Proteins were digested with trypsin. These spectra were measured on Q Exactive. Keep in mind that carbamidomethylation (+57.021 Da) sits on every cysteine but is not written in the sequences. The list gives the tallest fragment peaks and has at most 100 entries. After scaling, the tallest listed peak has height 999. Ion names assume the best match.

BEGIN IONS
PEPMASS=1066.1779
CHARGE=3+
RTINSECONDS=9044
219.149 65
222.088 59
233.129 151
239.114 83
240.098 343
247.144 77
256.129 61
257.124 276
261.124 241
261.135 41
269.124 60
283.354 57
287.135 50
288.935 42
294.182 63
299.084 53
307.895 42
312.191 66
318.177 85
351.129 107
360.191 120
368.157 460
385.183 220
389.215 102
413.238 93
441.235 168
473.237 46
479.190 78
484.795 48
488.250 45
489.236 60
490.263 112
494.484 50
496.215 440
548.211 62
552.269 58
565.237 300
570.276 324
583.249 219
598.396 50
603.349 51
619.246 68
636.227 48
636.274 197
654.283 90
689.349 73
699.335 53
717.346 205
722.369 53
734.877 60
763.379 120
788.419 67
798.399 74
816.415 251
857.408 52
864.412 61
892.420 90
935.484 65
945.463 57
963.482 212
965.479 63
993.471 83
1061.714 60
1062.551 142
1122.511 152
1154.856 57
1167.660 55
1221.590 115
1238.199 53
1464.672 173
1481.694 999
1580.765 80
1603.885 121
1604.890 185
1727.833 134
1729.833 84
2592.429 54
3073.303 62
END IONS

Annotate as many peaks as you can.
318.177 -> y3 +NGK; 389.215 -> y4 +A; 490.263 -> y5 +T; 603.349 -> y6 +L; 763.379 -> y7 +C; 892.420 -> y8 +E; 993.471 -> y9 +T; 1122.511 -> y10 +E; 1221.590 -> y11 +V; 1481.694 -> y13 +PY; 1580.765 -> y14 +V; 1727.833 -> y15 +F; 864.412 -> y15 2+; 240.098 -> b2 +[-17.0265]-QQ; 368.157 -> b3 +Q; 496.215 -> b4 +Q; 583.249 -> b5 +S; 654.283 -> b6 +A; 965.479 -> b9 +PTL; 473.237 -> y5-NH3; 1464.672 -> y13-NH3; 222.088 -> b2-H2O; 351.129 -> b3-NH3; 479.190 -> b4-NH3; 565.237 -> b5-H2O; 636.274 -> b6-H2O; 219.149 -> FV-CO internal; 233.129 -> PY-CO internal; 247.144 -> FV internal; 256.129 -> SAP internal; 257.124 -> QQ internal; 261.124 -> PY internal; 269.124 -> QSA-H2O internal; 287.135 -> QSA internal; 294.182 -> PTL-H2O internal; 312.191 -> PTL internal; 360.191 -> VPY internal; 385.183 -> QQQ internal; 441.235 -> PTLE internal; 489.236 -> PYVE internal; 570.276 -> PTLEE internal; 717.346 -> PTLEEF internal

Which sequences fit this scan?
  [-17.0265]-QQQQSAPTLEEFVFVPYVETECLTANGK [very strong]

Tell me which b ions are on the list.
b2, b3, b4, b5, b6 and b9.